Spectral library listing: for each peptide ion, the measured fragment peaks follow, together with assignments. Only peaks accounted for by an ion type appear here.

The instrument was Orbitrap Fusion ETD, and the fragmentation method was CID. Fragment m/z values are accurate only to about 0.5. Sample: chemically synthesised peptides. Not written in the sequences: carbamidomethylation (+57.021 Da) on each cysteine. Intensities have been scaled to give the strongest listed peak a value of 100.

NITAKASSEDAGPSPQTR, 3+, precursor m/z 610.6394
200.1 11 a2
228.1 11 b2
343.2 59 y6^2
371.7 23 y7^2
407.3 6 y8^2
464.8 5 y9^2
501.2 26 y4
502.2 6 y4 isotope
509.3 10 b10^2
536.0 11 b11-H2O^2
544.9 29 b11^2
573.2 58 b12^2 or y11^2
582.4 10 b6-NH3
583.4 5 b6-NH3 isotope
588.3 15 y5
589.3 7 y5 isotope
656.4 6 b14-H2O^2
665.4 9 b14^2
667.4 5 y6-H2O
685.3 73 y6
742.3 32 y7
743.3 8 y7 isotope
751.3 6 y15^2
802.0 100 y16^2
813.4 4 y8
1017.4 8 b10
1088.5 17 b11
1089.5 6 b11 isotope
1145.5 24 b12
1146.5 8 b12 isotope
Est. probability: 99%

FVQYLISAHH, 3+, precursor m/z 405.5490
120.1 9 imm. F
156.1 4 y1
219.1 41 a2
226.1 13 y4^2
247.1 27 b2
282.6 10 y5^2
326.2 7 b5^2
364.1 11 y3
375.2 7 b3
382.8 8 b6^2
420.7 9 y7^2
451.2 77 y4
452.1 19 y4 isotope
485.0 100 y8^2
530.3 4 b9^2
534.3 14 y9^2
538.2 17 b4
539.2 8 b4 isotope
564.2 25 y5
565.2 9 y5 isotope
651.3 46 b5
652.3 16 b5 isotope
764.3 6 b6
Est. probability: 99%